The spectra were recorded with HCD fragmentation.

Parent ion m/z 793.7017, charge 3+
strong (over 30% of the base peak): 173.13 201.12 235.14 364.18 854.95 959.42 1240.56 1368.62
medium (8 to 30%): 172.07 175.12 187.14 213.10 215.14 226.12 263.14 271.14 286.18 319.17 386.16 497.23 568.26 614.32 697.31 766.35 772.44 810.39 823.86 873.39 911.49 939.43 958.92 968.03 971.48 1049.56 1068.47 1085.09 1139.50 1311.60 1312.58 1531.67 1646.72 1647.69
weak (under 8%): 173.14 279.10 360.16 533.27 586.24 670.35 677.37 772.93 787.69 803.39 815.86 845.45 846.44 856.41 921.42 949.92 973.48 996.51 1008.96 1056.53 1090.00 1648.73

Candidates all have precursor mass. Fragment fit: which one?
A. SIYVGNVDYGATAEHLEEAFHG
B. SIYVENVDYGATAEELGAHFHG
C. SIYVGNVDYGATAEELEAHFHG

Best fit: C
Counting the matched b and y ions gives 17 for A, 9 for B and 21 for C.

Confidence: confident
Identified fragments: 173.13 = a2; 235.14 = internal-YV-CO; 364.18 = b3; 201.12 = b2; 1368.62 = y13; 1240.56 = b12; 959.42 = y18^2+ iso1; 1068.47 = y9; 1139.50 = y10; 697.31 = y6; 810.39 = y7; 958.92 = y18^2+; 939.43 = y8; 1646.72 = y15; 568.26 = y5; 172.07 = internal-GN; 1531.67 = y14; 497.23 = y4; 213.10 = y2; 823.86 = y15^2+; 271.14 = internal-VGN; 1311.60 = b13; 766.35 = y14^2+; 263.14 = internal-YV; 386.16 = internal-GNVD; 873.39 = y16^2+; 360.16 = y3; 949.92 = y18-H2O^2+; 787.69 = p-H2O^3+; 921.42 = y8-H2O; 1090.00 = y20^2+; 279.10 = internal-DY